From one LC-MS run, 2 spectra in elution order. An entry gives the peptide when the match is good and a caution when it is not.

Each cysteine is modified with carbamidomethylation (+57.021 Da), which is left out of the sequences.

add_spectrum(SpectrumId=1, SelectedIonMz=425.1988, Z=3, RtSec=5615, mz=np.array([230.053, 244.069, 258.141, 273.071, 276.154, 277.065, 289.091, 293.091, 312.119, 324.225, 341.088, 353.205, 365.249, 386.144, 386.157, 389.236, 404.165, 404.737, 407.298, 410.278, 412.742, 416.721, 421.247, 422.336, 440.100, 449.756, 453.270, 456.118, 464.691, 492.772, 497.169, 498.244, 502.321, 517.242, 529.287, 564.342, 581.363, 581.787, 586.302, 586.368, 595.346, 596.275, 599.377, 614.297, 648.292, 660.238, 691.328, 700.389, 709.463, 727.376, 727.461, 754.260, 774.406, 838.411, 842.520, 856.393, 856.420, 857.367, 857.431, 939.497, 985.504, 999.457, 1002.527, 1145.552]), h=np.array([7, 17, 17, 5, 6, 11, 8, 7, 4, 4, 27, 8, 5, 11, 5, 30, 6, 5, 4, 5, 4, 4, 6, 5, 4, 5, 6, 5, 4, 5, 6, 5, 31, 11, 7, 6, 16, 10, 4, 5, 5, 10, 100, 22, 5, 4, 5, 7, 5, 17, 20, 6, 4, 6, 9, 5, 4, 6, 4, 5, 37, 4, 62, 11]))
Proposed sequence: none found

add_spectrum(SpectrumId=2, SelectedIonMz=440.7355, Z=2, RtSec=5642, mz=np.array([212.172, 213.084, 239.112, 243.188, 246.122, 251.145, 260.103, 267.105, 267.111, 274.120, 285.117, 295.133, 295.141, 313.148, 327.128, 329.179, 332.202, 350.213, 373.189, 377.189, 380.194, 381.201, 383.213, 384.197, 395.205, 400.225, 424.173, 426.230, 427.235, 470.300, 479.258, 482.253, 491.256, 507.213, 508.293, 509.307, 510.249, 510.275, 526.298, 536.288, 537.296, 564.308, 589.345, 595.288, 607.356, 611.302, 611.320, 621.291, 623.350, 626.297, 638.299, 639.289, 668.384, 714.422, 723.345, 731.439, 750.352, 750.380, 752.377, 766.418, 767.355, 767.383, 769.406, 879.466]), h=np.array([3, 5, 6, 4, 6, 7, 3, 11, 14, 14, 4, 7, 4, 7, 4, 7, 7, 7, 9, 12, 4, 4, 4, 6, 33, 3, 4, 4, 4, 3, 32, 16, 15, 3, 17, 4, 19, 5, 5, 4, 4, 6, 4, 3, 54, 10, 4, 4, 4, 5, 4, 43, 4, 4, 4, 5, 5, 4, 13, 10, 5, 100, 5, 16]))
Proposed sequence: LCVLHE(-18.01)K
Posterior probability: 0.50
Matched peaks: 274.120 b2 | 373.189 b3 | 377.189 y3-H2O | 384.197 y6++ | 395.205 y3 | 491.256 y4-NH3 | 508.293 y4 | 510.249 internal CVLH | 589.345 y5-H2O | 607.356 y5 | 750.352 y6-NH3 | 767.383 y6

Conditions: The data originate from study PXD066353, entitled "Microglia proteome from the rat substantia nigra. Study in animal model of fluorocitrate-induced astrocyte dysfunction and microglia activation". Sample origin: Rattus norvegicus. Sample conditions: material: microglia sorted from substantia nigra; extract: tryptic peptides (SP3). The enzyme used for digestion was trypsin. Instrument = timsTOF Pro 2.